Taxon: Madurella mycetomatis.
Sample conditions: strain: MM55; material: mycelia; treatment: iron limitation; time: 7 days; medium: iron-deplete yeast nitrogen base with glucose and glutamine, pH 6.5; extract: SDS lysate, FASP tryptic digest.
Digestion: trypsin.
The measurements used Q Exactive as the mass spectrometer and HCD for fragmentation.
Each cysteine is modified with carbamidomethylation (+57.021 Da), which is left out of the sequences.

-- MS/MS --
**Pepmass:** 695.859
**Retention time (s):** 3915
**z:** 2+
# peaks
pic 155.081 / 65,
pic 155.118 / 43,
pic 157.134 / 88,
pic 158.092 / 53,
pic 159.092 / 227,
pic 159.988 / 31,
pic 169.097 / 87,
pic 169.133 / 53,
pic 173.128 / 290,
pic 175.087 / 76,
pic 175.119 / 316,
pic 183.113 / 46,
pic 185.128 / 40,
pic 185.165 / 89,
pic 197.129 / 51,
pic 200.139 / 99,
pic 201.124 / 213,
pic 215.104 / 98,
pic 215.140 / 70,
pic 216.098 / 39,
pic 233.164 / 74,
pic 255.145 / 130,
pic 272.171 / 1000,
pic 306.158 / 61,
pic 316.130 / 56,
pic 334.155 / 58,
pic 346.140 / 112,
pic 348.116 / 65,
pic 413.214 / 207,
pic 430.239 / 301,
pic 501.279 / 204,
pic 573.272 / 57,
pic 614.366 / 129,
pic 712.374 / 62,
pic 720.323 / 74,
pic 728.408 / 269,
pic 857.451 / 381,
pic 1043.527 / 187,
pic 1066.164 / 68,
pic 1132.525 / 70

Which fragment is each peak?
175.12 [y1]; 430.24 [y4]; 501.28 [y5]; 614.37 [y6]; 728.41 [y7]; 857.45 [y8]; 1043.53 [y9]; 201.12 [b2]; 158.09 [y1-17]; 413.21 [y4-17]; 183.11 [b2-18]; 173.13 [a2]; 157.13 [internal LA-28]; 169.10 [internal AP]; 185.13 [internal LA]; 306.16 [internal FW-28]; 316.13 [internal WE]; 334.16 [internal FW]; 159.09 [immonium W]

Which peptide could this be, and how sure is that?
- SLFWENLAPASR (0.99)

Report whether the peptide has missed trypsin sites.
It has none.

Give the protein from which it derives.
Superoxide dismutase (MMYC01_204721, A0A175W7X9), residues 111 to 122.